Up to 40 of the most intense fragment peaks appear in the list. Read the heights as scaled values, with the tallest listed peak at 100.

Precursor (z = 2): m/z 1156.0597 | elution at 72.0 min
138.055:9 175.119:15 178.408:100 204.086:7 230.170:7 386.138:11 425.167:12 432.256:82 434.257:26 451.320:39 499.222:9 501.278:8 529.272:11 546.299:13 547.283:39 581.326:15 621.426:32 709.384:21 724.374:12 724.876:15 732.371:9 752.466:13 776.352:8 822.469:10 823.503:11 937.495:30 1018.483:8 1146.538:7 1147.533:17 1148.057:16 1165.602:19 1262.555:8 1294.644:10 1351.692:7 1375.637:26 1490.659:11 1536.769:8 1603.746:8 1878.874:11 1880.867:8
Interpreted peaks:
| m/z | ion |
|---|---|
| 175.119 | y1 +R |
| 432.256 | y4 +GTV |
| 546.299 | y5 +N |
| 1146.538 | y10 |
| 434.257 | b1 +[TMTpro]-E |
| 581.326 | b2 +F |
| 709.384 | b3 +Q |
| 822.469 | b4 +L |
| 937.495 | b5 +D |
| 1165.602 | b7 +LD |
| 1294.644 | b8 +E |
| 1536.769 | b10 +IE |
| 529.272 | y5-NH3 |
Proposed peptide: [TMTpro]-EFQLDLDEIENDNGTVR (0.90)
Mods: a TMTpro tag on the N-terminus | Protein match: Cytoskeleton-associated protein 5 (CKAP5, Q14008) | Residues: 1483-1499 | Species: Homo sapiens

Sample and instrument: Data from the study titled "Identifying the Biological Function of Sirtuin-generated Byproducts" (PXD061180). The origin of the sample is Homo sapiens. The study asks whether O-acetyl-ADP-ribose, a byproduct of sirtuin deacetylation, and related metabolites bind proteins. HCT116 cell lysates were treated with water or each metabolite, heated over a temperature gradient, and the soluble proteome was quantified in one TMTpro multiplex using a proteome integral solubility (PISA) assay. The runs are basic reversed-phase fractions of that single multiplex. Experimental condition: strain: HCT116; material: cell lysate; extract: soluble fraction after 48-58 °C heat gradient; multiplexed treatments: water control, O-acetyl-ADP-ribose, ADP-ribose, nicotinamide, NAD, AMP (1 mM each). The protease here was trypsin. Fragment spectra were generated by HCD and measured on Orbitrap Fusion Lumos.